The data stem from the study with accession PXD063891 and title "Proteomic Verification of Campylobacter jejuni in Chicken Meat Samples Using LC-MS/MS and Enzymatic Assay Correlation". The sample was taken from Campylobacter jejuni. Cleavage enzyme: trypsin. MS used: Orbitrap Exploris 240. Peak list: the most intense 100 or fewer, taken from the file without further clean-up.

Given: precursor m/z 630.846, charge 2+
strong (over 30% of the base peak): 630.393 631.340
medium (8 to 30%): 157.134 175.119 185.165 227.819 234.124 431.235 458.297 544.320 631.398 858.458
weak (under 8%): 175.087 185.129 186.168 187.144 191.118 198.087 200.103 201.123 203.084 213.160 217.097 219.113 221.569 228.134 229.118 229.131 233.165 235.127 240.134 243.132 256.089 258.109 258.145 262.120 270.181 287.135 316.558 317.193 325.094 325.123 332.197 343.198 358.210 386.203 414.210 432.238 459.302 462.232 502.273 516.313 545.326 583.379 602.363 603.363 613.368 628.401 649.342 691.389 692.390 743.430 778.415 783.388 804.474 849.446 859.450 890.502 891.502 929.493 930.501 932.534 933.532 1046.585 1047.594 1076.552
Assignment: AIFADN(deam)GIPTLK (prob. 0.99)
Chemical formula: C58H93N13O18; Intensity explained: 13%; Cleavages seen: 6 of 11; Protein: Succinate--CoA ligase [ADP-forming] subunit beta (sucC, A0A5Y9EX05); Protein positions: 10-21; Species: Campylobacter jejuni; Order not fixed by the main ion series: A1-I2, G7-I8, P9-K12
Peak assignments:
* 458.297 = y_4+
* 628.401 = y_6+
* 743.430 = y_7+
* 858.458 = y_8+
* 929.493 = y_9+
* 185.129 = b_2+
* 332.197 = b_3+
* 157.134 = a_2+
* 459.302 = y_4+ 13C
* 930.501 = y_9+ 13C